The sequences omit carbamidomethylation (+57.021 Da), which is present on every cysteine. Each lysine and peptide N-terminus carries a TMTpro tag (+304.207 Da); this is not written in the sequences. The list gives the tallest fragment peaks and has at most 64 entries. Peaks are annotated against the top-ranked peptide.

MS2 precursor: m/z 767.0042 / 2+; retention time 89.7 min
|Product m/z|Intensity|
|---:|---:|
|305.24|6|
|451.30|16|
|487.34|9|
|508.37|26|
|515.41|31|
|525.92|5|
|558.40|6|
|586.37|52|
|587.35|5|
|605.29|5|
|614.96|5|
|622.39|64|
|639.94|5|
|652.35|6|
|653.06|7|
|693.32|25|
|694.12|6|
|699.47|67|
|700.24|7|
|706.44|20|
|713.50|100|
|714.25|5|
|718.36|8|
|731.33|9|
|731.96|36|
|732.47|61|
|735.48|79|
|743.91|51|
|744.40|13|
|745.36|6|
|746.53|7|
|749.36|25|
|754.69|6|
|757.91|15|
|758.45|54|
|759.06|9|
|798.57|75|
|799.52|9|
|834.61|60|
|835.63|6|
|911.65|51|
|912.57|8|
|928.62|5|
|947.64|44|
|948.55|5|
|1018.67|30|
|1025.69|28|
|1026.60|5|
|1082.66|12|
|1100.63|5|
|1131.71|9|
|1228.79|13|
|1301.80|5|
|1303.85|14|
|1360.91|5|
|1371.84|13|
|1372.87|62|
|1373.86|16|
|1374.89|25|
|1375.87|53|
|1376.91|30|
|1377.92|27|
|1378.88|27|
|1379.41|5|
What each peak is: y1 at 451.30; y2 at 508.37; y3 at 622.39; y4 at 735.48; y5 at 834.61; y6 at 947.64; y7 at 1018.67; y8 at 1131.71; b2 at 515.41; b3 at 586.37; b4 at 699.47; b5 at 798.57; b6 at 911.65; b7 at 1025.69; b8 at 1082.66; y3-NH3 at 605.29; a2 at 487.34; a3 at 558.40; parent-H2O^2+ at 758.45; b3 iso1 at 587.35; b5 iso1 at 799.52; y5 iso1 at 835.63; b6 iso1 at 912.57; y6 iso1 at 948.55; b7 iso1 at 1026.60
Peptide call: PLALVINGK
ID confidence: very high, 99%
Molecular formula: C59[13C]14H127N13[15N]4O17
Precursor error: -0.6 ppm
Bonds covered: 8 of 8
Organism: Streptomyces formicae
Neutral mass: 1531.994 Da
Order not fixed by the main ion series: none

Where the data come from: This sample is of Streptomyces formicae origin. Proteins were digested with trypsin. Spectra were acquired by CID fragmentation; the instrument was Orbitrap Eclipse. Fragment masses are of low resolution, good to about 0.5 m/z.